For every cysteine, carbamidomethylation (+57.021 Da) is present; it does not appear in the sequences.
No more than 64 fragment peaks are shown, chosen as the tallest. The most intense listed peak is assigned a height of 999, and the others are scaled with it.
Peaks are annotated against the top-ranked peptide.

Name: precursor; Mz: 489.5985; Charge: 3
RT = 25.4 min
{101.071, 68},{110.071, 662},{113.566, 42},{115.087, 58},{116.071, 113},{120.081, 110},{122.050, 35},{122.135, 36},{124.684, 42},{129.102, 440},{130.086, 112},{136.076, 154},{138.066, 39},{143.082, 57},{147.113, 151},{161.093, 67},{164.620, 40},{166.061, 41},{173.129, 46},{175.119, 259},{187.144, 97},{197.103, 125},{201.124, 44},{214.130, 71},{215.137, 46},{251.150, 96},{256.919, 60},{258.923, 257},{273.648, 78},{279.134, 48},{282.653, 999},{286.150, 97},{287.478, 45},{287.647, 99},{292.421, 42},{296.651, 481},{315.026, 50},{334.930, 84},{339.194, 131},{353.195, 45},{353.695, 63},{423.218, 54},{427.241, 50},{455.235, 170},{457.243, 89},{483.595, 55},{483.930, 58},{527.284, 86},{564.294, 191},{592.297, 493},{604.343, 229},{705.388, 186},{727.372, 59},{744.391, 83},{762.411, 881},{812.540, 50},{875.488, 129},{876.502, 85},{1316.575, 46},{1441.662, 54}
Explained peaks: 101.07 imm. Q, 110.07 imm. H, 175.12 y(1), 187.14 internal TL-CO, 197.10 b(2)-NH3, 214.13 b(2), 215.14 internal TL, 251.15 internal HL, 286.15 y(2)-NH3, 287.65 b(6)-H2O^2, 296.65 b(6)^2, 353.20 b(7)^2, 423.22 b(9)-H2O^2, 427.24 a(5), 455.24 b(5), 483.60 prec-H2O^3, 483.93 prec-NH3^3, 592.30 b(6), 604.34 y(5), 705.39 b(7), 744.39 b(8)-H2O, 762.41 b(8), 875.49 y(8)
Candidate: GRPGSHLGTSTLQR
Conf.: 99%
Modifications: none
Chemical formula: C60H103N23O20
Intensity explained: 52%
Backbone bonds with an ion: 7 of 13
Source protein: Zinc finger BED domain-containing protein 6 (ZBED6, P86452)
Protein positions: 295-308
Organism: Homo sapiens
Precursor neutral mass: 1465.774 Da

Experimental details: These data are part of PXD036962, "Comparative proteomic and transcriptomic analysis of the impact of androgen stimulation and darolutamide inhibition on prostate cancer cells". The analysed material came from Homo sapiens. Sample details: strain: VCaP; material: prostate cancer cell line. The digest was prepared with trypsin. Mass spectrometer: Q Exactive Plus. Fragmentation method: HCD.